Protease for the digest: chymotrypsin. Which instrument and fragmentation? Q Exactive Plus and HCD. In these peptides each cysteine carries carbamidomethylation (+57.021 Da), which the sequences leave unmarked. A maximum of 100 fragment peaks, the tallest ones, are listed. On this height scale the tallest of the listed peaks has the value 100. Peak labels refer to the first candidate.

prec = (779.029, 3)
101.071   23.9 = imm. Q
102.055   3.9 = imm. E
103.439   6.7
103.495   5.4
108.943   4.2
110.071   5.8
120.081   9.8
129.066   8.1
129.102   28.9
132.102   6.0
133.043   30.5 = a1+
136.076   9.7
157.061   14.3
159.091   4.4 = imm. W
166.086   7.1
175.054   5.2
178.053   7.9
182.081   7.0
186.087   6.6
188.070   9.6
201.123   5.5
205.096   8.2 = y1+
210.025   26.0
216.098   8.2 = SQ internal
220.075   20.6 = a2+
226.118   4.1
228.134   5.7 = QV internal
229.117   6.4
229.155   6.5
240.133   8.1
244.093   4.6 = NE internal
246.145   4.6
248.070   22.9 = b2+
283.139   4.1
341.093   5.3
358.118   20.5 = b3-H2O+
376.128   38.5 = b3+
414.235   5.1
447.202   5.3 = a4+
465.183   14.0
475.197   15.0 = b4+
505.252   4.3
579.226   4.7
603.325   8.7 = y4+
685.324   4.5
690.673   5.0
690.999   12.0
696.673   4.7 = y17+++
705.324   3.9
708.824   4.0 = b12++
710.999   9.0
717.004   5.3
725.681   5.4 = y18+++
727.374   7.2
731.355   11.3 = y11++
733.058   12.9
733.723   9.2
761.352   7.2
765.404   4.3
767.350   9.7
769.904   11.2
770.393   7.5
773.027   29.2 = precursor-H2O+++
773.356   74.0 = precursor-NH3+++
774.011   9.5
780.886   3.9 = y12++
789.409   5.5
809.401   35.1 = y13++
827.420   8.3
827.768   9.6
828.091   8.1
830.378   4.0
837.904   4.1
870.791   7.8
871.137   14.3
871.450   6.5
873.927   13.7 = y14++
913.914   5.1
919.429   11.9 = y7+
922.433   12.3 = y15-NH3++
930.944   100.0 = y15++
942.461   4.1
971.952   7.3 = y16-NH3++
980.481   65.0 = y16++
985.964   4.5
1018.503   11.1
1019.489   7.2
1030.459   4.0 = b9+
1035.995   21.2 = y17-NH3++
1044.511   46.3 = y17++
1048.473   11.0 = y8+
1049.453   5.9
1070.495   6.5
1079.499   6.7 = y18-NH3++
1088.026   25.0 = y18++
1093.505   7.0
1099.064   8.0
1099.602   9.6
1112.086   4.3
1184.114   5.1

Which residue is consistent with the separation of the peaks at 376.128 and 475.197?
The gap is 99.069, which matches valine (V), residue mass 99.068.

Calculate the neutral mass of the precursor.
The expression (m/z − 1.00728) × 3 evaluates to 2334.065 Da.

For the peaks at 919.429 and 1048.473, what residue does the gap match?
Measured gap 129.044 versus residue mass 129.043: a match to glutamate (E).

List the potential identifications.
CSQVNEGVREKENSDRLEW (confident)